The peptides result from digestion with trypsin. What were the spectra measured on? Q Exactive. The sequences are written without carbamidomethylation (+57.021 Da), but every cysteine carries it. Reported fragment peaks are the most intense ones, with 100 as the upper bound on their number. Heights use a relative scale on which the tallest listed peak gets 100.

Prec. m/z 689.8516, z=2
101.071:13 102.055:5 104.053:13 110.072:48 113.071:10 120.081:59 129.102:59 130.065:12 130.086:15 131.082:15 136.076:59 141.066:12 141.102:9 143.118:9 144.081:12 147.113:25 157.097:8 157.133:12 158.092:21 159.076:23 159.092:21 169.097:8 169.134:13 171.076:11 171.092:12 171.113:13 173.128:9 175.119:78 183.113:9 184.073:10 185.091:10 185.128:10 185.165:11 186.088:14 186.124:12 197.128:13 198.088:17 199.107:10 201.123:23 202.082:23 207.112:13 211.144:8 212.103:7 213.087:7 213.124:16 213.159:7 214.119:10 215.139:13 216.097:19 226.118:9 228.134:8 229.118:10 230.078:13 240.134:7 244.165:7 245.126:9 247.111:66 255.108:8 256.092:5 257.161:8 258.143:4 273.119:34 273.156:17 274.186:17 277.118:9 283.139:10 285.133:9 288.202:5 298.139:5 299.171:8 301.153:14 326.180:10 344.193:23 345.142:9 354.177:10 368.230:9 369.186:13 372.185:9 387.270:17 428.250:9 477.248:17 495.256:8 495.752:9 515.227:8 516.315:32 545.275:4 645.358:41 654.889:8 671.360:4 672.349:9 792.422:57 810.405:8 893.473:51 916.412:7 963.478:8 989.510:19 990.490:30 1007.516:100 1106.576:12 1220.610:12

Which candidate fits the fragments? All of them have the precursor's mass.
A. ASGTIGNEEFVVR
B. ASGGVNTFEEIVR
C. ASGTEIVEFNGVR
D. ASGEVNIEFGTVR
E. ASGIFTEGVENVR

The answer is B. b and y ions matched to peaks: 5 for A, 14 for B, 5 for C, 6 for D and 5 for E.

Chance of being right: 0.99
Assignments:
102.06	E immonium
120.08	F immonium
129.10	GV-CO internal
131.08	a2
141.07	b2-H2O
157.10	GV internal
158.09	y1-NH3
159.08	b2
175.12	y1
184.07	SGG-H2O internal
185.17	IV-CO internal
186.12	VN-CO internal
198.09	b3-H2O
202.08	SGG internal
213.16	IV internal
214.12	VN internal
216.10	b3
245.13	a4
255.11	b4-H2O
257.16	y2-NH3
273.12	b4
274.19	y2
277.12	FE internal
344.19	a5
354.18	b5-H2O
372.19	b5
387.27	y3
495.26	y8-H2O++
495.75	y8-NH3++
516.32	y4
545.28	y9-NH3++
645.36	y5
792.42	y6
893.47	y7
989.51	y8-H2O
990.49	y8-NH3
1007.52	y8
1106.58	y9
1220.61	y11